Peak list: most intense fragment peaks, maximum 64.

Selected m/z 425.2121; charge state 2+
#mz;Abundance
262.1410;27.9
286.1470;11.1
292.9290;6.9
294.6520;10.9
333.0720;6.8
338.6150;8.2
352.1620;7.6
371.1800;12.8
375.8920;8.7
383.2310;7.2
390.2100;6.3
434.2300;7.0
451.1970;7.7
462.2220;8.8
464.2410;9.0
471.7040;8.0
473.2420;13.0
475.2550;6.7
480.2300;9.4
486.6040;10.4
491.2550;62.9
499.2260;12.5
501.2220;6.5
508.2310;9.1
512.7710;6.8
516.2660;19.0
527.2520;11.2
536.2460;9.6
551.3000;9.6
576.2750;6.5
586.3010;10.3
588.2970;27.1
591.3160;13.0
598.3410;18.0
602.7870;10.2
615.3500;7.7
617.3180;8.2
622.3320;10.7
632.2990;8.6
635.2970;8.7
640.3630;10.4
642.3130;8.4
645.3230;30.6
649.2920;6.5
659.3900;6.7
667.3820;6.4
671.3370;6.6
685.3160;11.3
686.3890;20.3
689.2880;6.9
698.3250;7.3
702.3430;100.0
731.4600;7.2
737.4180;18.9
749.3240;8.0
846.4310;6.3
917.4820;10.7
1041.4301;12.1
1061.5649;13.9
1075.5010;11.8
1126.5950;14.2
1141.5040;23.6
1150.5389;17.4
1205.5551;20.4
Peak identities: 262.1410 [y(2)] | 286.1470 [y(6)-NH3²⁺] | 294.6520 [y(6)²⁺] | 434.2300 [y(4)] | 473.2420 [y(5)-H2O] | 491.2550 [y(5)] | 499.2260 [b(6)-H2O] | 588.2970 [b(7)] | 645.3230 [y(7)] | 685.3160 [y(8)-NH3] | 702.3430 [y(8)]
Proposed sequence: FGGPGTASR (confidence 0.99)
Molecular formula: C36H56N12O12
Intensity explained: 37%
Backbone bonds with an ion: 6 of 8
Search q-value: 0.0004
Species: Homo sapiens

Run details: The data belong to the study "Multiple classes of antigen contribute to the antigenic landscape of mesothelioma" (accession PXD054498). Sample: Homo sapiens. The peptides went into the measurement without being digested by a protease. The instrument used was Bruker Daltonics timsTOF series.